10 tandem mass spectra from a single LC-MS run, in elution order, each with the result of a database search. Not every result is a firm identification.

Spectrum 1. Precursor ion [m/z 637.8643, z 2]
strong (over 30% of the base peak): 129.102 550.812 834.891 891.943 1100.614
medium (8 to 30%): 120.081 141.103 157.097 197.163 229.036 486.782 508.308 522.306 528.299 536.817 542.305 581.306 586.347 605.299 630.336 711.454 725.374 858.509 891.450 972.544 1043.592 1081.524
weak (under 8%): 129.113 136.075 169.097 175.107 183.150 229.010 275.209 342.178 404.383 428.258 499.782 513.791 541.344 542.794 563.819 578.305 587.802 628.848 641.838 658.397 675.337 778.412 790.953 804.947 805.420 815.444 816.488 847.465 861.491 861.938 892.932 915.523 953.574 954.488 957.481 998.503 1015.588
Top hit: KGGK[+57.0215]IGLFGGAGVG - 0.70
Marked peaks: imm(F) (120.081), y2-H2O (157.097), b2-NH3 (169.097), y2 (175.107), b4 (428.258), b10²⁺ (486.782), b11-NH3²⁺ (513.791), b11²⁺ (522.306), b5 (541.344), b12-NH3²⁺ (542.305), b12²⁺ (550.812), precursor-H2O²⁺ (628.848), b7 (711.454), y10 (847.465), b8 (858.509), b10 (972.544), b11 (1043.592), b12 (1100.614)

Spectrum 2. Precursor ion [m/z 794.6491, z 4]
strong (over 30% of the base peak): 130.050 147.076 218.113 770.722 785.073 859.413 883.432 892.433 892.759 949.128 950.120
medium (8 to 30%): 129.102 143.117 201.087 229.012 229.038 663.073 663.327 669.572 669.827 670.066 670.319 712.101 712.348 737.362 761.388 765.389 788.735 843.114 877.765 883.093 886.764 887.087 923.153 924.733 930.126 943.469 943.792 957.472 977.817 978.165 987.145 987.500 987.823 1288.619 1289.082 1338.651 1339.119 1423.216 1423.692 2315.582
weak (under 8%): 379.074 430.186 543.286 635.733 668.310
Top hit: KADDLGKGGN[+0.9840]EESTKTGNAGSRLAC[+57.0215]GVIGIAQ - 0.65; or KADDLGKGGNEESTKTGNAGSRLAC[+57.0215]GVIGIAQ as its M+1 isotope - 0.15; or KADDLGKGGNEESTKTGN[+0.9840]AGSRLAC[+57.0215]GVIGIAQ - 0.05
Taxon: Homo sapiens
Marked peaks (first sequence): y1-NH3 (130.050), y1 (147.076), y2-NH3 (201.087), y2 (218.113), b4 (430.186), b5 (543.286), b26³⁺ (859.413), b27³⁺ (892.433), b28³⁺ (930.126), b29³⁺ (949.128), b10 (957.472), b26²⁺ (1288.619), b29²⁺ (1423.216)

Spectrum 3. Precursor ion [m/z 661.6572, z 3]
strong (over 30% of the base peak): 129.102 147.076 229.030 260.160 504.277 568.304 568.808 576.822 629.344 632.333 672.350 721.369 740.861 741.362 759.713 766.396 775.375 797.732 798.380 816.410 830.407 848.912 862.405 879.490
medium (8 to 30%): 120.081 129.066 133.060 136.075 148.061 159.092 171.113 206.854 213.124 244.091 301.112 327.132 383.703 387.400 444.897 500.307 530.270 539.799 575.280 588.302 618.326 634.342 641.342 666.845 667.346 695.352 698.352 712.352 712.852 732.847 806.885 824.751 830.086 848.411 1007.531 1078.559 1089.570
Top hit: MREIVHIQAGQC[+57.0215]GN[+0.9840]QIGA - 0.45; or MREIVHLQAGQC[+57.0215]GN[+0.9840]QIGA - 0.45
Marked peaks (first sequence): y2-H2O (129.066), y2 (147.076), y3 (260.160), internal-GN[+0.9840]Q (301.112), b6²⁺ (383.703), b8²⁺ (504.277), b4 (530.270), b9²⁺ (539.799), b10²⁺ (568.304), b10²⁺ iso1 (568.808), b5 (629.344), b11²⁺ (632.333), b12²⁺ (712.352), b12²⁺ iso1 (712.852), b13²⁺ (740.861), b13²⁺ iso1 (741.362), b6 (766.396), y15-NH3²⁺ (775.375), b14²⁺ (798.380), y16²⁺ (848.411), y16²⁺ iso1 (848.912), b15²⁺ (862.405), b7 (879.490), b8 (1007.531)

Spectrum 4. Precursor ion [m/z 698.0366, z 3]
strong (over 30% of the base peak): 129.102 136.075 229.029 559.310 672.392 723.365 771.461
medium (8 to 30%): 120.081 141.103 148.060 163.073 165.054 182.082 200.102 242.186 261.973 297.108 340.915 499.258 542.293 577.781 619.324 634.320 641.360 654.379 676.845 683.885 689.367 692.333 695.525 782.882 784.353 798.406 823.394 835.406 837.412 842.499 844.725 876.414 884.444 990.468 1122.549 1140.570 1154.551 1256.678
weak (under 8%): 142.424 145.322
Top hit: KETTVLVAQN[+0.9840]GNIKIGQDY - 0.85; or KETTVLVAQNGN[+0.9840]IKIGQDY - 0.05
Taxon: Homo sapiens | Order not fixed by the main ion series: K1-V5, N10-I13, K14-Q17
Marked peaks (first sequence): imm(Y) (136.075), y1 (182.082), y2 (297.108), b5 (559.310), b6-H2O (654.379), b6 (672.392), y6 (723.365), b7 (771.461), b8 (842.499), y10 (1122.549)

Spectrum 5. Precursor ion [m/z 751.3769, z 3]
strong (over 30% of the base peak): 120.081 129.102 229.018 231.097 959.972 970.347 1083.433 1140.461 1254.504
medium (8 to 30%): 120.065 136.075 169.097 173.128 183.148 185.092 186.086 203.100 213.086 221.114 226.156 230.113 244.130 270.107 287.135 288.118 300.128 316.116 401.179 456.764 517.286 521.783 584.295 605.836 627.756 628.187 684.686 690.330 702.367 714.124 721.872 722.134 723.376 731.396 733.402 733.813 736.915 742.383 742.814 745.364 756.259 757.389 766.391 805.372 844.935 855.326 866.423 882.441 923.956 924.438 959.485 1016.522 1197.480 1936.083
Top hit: KHRGYLGVMPAYSAAEDALTT as its M+1 isotope - 0.90
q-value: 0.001 | Taxon: Homo sapiens | Order not fixed by the main ion series: K1-M9, P10-A11, Y12-A14, A15-E16
Marked peaks: y1 (120.065), imm(Y) (136.075), y2-H2O (203.100), y2 (221.114), b9²⁺ (521.783), b11²⁺ (605.836), b13-H2O²⁺ (721.872), precursor-NH3³⁺ (745.364), b14-H2O²⁺ (757.389), b14²⁺ (766.391), b16²⁺ (866.423), b17²⁺ (923.956), b18²⁺ (959.485)

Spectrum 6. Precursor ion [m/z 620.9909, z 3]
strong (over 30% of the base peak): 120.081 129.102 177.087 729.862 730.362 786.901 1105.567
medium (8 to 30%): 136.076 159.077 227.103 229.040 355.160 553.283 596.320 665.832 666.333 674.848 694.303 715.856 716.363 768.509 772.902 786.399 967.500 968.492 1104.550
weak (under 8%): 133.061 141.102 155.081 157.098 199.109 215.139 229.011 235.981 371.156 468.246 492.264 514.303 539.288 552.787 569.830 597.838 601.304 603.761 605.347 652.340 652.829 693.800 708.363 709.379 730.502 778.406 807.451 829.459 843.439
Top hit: TGTYRQLFHPEQLITG - 0.99
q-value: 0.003 | Order not fixed by the main ion series: T1-G2, T3-F8, T15-G16
Marked peaks: imm(F) (120.081), imm(Y) (136.076), b2 (159.077), y2 (177.087), internal-PEQ (355.160), internal-PEQL (468.246), b9²⁺ (552.787), b10²⁺ (601.304), b11²⁺ (665.832), b12²⁺ (729.862), b13²⁺ (786.399), y14-NH3²⁺ (843.439), b8 (967.500), b9 (1104.550)

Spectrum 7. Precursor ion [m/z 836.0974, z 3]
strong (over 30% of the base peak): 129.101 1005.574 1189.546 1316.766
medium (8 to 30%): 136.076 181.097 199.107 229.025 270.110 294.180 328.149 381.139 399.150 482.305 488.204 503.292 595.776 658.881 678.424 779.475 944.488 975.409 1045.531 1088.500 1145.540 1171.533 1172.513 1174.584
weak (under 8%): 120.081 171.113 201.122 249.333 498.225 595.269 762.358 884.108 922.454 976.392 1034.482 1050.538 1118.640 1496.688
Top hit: KQASEDSNDLTPTLPETPVPLPR as its M+1 isotope - 0.90
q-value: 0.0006 | Taxon: Homo sapiens | Order not fixed by the main ion series: K1-D9, P12-T13, P15-E16, P18-V19, P20-R23
Marked peaks: b2-H2O²⁺ (120.081), internal-TP-CO (171.113), internal-TP-H2O (181.097), internal-TP (199.107), internal-PVP (294.180), internal-PET (328.149), y4 (482.305), b9²⁺ (488.204), y9²⁺ (503.292), b11²⁺ (595.269), b11²⁺ iso1 (595.776), y12²⁺ (658.881), y6 (678.424), y7 (779.475), b9 (975.409), y9 (1005.574), b10 (1088.500), y10 (1118.640), b11-H2O (1171.533), b11-NH3 (1172.513), b11 (1189.546), y12 (1316.766)

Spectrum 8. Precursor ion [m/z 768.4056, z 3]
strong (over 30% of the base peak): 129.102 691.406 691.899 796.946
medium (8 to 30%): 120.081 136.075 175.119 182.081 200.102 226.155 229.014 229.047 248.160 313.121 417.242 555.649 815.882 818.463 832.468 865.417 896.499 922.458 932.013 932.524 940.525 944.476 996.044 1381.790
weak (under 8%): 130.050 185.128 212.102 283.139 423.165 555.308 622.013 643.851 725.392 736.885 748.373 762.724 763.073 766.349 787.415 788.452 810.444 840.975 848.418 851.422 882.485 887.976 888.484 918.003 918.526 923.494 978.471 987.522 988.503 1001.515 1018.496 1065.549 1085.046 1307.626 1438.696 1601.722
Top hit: KALQVGC[+57.0215]LLRLEPNAQAQMY - 0.90
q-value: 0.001 | Taxon: Homo sapiens | Order not fixed by the main ion series: K1-E12, P13-N14
Marked peaks: imm(Y) (136.075), y1 (182.081), internal-PNA (283.139), y2 (313.121), b12²⁺ (691.406), precursor-NH3³⁺ (762.724), b14²⁺ (796.946), b15²⁺ (832.468), b16-NH3²⁺ (887.976), b16-NH3²⁺ iso1 (888.484), b16²⁺ (896.499), b17-NH3²⁺ (923.494), b17²⁺ (932.013), b18-NH3²⁺ (987.522), b18²⁺ (996.044), b12 (1381.790)

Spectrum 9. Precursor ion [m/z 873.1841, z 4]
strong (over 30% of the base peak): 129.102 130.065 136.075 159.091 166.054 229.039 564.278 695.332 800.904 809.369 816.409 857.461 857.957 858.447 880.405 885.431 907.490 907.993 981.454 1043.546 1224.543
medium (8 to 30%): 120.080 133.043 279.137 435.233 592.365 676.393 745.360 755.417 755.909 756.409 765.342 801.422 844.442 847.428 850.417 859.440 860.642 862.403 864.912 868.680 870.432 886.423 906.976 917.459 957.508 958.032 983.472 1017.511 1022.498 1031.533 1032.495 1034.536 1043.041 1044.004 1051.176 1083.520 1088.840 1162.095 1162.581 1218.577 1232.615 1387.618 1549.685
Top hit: KVVVSNRLVTSPC[+57.0215]C[+57.0215]IVTSTYGWTANMERIM[+15.9949] as its M+1 isotope - 0.80; or KVVVSN[+0.9840]RLVTSPC[+57.0215]C[+57.0215]IVTSTYGWTANMERIM[+15.9949] - 0.10
Taxon: Homo sapiens
Marked peaks (first sequence): imm(C(cam)) (133.043), imm(Y) (136.075), imm(W) (159.091), y1 (166.054), y2 (279.137), y3 (435.233), y4 (564.278), b11²⁺ (592.365), y5 (695.332), b14²⁺ (800.904), y6 (809.369), b15²⁺ (857.461), b15²⁺ iso1 (857.957), y7-H2O (862.403), precursor-NH3⁴⁺ (868.680), b23³⁺ (870.432), y7 (880.405), b17²⁺ (957.508), y8 (981.454), b19-NH3²⁺ (1043.041), b19-NH3²⁺ iso1 (1043.546), y10 (1224.543), y11 (1387.618)

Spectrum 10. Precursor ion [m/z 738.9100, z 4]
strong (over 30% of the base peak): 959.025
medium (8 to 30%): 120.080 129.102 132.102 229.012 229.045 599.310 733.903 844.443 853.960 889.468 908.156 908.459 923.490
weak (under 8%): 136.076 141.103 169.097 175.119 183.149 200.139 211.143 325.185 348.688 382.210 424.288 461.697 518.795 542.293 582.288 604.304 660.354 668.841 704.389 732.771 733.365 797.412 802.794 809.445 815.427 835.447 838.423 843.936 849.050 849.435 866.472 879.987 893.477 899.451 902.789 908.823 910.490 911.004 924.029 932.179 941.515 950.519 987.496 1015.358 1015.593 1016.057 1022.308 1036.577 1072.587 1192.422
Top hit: KE[+57.0215]GGLGPLNIPLLADVTRRLSEDYGVL - 0.20; or [+57.0215]-KEGGLGPLNIPLLADVTRRLSEDYGVL - 0.15
Marked peaks (first sequence): y1 (132.102), imm(Y) (136.076), internal-PL-CO (183.149), internal-PL (211.143), internal-PLN (325.185), b7²⁺ (348.688), internal-GPLN (382.210), b10²⁺ (518.795), b5 (542.293), b6-NH3 (582.288), b6 (599.310), y12²⁺ (704.389), y14²⁺ (797.412), b8 (809.445), y15²⁺ (853.960), b25³⁺ (908.156), y16²⁺ (910.490), b9 (923.490), y17-NH3²⁺ (950.519), y17²⁺ (959.025), b10 (1036.577), y19²⁺ (1072.587)

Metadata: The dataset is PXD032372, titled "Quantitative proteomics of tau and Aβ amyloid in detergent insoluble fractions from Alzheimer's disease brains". The material is from Homo sapiens. Sarkosyl-insoluble pellets from frontal cortex of Alzheimer's disease brains were analysed by quantitative proteomics to measure amyloid-beta and tau peptides and their modifications. All runs are from AD brains; there is no control group. Recorded for this sample: material: frontal cortex; clinical group: Alzheimer's disease. Digestion of the proteins employed Lys-N. The peptide ions were fragmented by HCD; the mass spectrometer was Orbitrap Eclipse.